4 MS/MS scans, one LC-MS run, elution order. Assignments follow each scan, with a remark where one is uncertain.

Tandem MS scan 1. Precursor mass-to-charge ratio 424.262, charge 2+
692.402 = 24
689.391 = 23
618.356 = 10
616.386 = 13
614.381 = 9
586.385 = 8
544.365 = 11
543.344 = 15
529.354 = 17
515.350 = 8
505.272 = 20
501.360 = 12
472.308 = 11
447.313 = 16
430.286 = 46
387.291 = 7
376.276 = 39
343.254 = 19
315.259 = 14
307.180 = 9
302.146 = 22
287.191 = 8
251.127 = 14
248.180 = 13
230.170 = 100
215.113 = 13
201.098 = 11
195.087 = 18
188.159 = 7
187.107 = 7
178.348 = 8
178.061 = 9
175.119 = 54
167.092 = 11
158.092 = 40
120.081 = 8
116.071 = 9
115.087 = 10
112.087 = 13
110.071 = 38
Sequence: no peptide assigned
Measured neutral mass: 846.509 Da

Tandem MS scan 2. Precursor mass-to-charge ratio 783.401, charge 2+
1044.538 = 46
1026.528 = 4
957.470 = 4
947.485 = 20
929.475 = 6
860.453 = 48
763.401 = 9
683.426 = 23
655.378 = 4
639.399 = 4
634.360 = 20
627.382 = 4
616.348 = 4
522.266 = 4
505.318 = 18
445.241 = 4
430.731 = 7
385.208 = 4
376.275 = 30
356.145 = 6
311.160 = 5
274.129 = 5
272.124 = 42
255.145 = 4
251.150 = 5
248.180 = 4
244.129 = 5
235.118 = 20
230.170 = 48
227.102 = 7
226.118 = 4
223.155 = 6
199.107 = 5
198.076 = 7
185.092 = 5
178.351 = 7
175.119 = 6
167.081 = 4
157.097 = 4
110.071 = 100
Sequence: not identified
Measured neutral mass: 1564.787 Da

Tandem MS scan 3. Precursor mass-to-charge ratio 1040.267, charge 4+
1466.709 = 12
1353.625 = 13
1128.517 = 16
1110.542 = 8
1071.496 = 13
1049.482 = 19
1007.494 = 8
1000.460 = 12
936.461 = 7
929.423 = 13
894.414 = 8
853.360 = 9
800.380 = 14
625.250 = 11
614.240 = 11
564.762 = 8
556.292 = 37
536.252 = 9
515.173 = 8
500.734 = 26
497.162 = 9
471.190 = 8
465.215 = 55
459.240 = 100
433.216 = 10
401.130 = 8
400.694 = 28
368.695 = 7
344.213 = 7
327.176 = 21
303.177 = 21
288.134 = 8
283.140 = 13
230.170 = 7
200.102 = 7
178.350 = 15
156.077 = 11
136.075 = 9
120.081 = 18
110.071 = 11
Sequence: unknown
Measured neutral mass: 4157.039 Da

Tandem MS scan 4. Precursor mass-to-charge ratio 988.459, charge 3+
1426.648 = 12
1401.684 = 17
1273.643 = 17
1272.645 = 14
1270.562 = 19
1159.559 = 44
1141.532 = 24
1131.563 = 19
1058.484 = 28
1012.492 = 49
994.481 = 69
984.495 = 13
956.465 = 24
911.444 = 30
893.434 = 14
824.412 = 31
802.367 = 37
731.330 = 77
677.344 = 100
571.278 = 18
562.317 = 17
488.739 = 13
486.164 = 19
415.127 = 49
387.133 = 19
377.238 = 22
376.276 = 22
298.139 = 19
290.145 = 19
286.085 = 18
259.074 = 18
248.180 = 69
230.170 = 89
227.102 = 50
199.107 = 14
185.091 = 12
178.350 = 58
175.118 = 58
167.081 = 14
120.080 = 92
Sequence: not identified
Measured neutral mass: 2962.355 Da
Part of the spectrum fits: [+229.1629]-FGQDFSTFLEAGVEM[+15.9949]AGQAPSQEDR [z=3] - y1 at 175.118 | y2 at 290.145 | b3 at 562.317 | b4 at 677.344 | y6 at 731.330 | y7 at 802.367 | b5 at 824.412 | b6 at 911.444 | b7 at 1012.492 | y10 at 1058.484 | b8 at 1159.559 | b9 at 1272.645 | b10 at 1401.684

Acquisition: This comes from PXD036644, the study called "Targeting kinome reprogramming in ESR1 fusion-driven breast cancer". Species in the dataset: Homo sapiens and Mus musculus. Cryo-pulverized tumors lysed in 8M urea, LysC/trypsin digested, TMT11 labelled, high-pH RP fractionated (96 to 25 fractions); Fe-NTA phosphopeptide enrichment; Easy-nLC 1200 with Orbitrap Fusion Lumos, HCD. Sample details: material: patient-derived xenograft tumor; clinical group: ER-positive breast cancer; fraction: 04. Enzyme: trypsin. Fragmentation type: HCD.